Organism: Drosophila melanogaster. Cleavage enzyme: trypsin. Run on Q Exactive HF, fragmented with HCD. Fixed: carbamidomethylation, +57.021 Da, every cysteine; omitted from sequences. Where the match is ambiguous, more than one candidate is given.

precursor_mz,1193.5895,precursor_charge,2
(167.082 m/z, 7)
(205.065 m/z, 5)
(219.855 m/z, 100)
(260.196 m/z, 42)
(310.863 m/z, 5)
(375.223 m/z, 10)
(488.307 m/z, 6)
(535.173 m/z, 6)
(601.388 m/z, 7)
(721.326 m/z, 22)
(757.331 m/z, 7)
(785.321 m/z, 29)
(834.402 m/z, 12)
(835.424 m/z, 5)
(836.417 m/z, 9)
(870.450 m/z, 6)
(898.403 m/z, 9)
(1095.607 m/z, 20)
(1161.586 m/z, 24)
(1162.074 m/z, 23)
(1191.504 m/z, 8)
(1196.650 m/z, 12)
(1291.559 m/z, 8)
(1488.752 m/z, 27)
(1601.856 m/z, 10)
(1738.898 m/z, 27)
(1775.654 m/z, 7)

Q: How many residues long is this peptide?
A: 20 residues long.

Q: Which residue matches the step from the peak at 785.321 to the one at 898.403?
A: The separation is 113.082, consistent with leucine or isoleucine (L/I) at residue mass 113.084.

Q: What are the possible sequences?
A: {"M(ox)GENSIHIYETPSFYLLDLK": "near certain"}

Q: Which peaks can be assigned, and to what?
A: 260.196 (y2); 375.223 (y3); 488.307 (y4); 601.388 (y5); 1095.607 (y9); 1196.650 (y10); 1488.752 (y12); 1601.856 (y13); 1738.898 (y14); 205.065 (b2); 535.173 (b5); 785.321 (b7); 898.403 (b8); 1291.559 (b11); 721.326 (b7-CH4SO); 834.402 (b8-CH4SO); 757.331 (a7); 1161.586 (precursor-CH4SO^2)

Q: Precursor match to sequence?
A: Taking 1193.5854 as the calculated m/z, the error equals +3.4 ppm.